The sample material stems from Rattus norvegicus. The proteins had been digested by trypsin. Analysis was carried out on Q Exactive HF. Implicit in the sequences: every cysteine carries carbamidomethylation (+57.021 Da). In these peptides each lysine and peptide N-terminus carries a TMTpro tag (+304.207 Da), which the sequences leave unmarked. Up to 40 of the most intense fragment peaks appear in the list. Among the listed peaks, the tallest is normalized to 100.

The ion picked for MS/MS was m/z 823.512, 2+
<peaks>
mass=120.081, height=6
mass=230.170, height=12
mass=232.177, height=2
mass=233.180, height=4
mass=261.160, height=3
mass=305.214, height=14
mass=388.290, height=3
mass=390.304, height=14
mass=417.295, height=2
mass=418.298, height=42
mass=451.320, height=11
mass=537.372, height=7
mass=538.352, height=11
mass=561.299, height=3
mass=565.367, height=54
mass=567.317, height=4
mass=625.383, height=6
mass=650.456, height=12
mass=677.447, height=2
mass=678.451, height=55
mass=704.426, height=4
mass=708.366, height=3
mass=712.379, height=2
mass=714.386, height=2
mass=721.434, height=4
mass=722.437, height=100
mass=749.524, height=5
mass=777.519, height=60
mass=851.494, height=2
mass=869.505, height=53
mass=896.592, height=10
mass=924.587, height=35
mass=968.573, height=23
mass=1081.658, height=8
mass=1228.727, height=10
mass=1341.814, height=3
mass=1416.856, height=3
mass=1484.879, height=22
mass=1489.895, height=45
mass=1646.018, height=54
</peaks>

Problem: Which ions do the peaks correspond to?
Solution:
451.320	y1
538.352	y2
625.383	y3
722.437	y4
869.505	y5
968.573	y6
1081.658	y7
1228.727	y8
418.298	b1
565.367	b2
678.451	b3
777.519	b4
924.587	b5
704.426	y4-H2O
851.494	y5-H2O
390.304	a1
537.372	a2
650.456	a3
749.524	a4
896.592	a5
1646.018	parent
261.160	internal FI
120.081	imm. F
305.214	whole tag

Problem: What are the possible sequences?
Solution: LFIVFPSSK
Confidence in the match: 0.99
Lower-ranked matches: none in contention